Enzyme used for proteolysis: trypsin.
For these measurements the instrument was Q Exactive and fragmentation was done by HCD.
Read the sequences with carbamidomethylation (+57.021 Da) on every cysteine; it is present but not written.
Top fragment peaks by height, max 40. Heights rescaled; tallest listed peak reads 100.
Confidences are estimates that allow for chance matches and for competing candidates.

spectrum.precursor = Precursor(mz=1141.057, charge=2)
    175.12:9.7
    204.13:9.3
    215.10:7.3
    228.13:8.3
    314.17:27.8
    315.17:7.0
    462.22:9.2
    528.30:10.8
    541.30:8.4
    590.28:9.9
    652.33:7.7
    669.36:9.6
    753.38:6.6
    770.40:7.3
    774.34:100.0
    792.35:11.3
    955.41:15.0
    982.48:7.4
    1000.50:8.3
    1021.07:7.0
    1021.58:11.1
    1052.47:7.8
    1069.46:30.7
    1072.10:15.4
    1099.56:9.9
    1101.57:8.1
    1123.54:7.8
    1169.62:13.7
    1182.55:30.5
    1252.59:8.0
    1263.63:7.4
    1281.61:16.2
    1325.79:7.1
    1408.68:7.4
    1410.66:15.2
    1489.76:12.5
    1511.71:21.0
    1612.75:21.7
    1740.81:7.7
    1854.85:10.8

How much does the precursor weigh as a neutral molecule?
2280.099 Da. Working: subtract the proton mass 1.00728 from the m/z, then multiply by 2.

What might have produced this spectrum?
1. VDVLNQTTEVINYW(ox)QEEGK 90%

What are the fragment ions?
774.34 = y6-H2O; 1069.46 = y8; 1182.55 = y9; 314.17 = b3; 1612.75 = y13; 1511.71 = y12; 1281.61 = y10; 1410.66 = y11; 955.41 = y7; 1489.76 = b13; 792.35 = y6; 1854.85 = y15; 590.28 = y5; 1099.56 = b10; 669.36 = b6; 204.13 = y2; 462.22 = y4; 541.30 = b5; 228.13 = int. LN; 1000.50 = b9; 1740.81 = y14; 652.33 = b6-NH3; 982.48 = b9-H2O; 770.40 = b7; 215.10 = b2; 315.17 = y3-H2O; 753.38 = b7-NH3